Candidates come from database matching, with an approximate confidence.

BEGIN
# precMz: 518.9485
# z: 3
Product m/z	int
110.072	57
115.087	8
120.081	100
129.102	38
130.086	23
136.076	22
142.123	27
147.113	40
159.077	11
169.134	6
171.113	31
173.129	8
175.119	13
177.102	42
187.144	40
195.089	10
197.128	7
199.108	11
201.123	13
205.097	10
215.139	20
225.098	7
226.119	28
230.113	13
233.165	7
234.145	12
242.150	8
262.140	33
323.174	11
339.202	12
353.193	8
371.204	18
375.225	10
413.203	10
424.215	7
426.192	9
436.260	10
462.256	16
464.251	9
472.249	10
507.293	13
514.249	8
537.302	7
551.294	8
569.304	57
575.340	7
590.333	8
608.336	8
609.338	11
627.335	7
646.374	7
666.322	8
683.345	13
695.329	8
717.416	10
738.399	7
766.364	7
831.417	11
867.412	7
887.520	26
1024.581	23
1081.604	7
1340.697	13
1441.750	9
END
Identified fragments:
- 147.113: y1
- 262.140: y2
- 375.225: y3
- 462.256: y4
- 575.340: y5
- 646.374: y6
- 717.416: y7
- 887.520: y9
- 1024.581: y10
- 1081.604: y11
- 1340.697: y14
- 1441.750: y15
- 215.139: b2
- 129.102: y1-H2O
- 130.086: y1-NH3
- 197.128: b2-H2O
- 187.144: a2
- 230.113: TGA internal
- 242.150: GLA internal
- 110.072: imm(H)
What it could be:
  ITGAMGHGLAALSLDK [0.99]
Elemental formula: C67H115N19O21S
Precursor error: +0.1 ppm
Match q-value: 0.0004

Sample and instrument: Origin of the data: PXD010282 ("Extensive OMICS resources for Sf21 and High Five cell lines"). Species in the dataset: Spodoptera frugiperda and Trichoplusia ni. Experimental condition: strain: Sf21; material: cells; extract: tryptic peptides, high pH reversed-phase prefractionated; method: MaxQuant Andromeda peak list, HCD FTMS. The proteins were cleaved with trypsin. Multiply charged fragments may be listed at their singly charged m/z, since the data were charge-deconvoluted.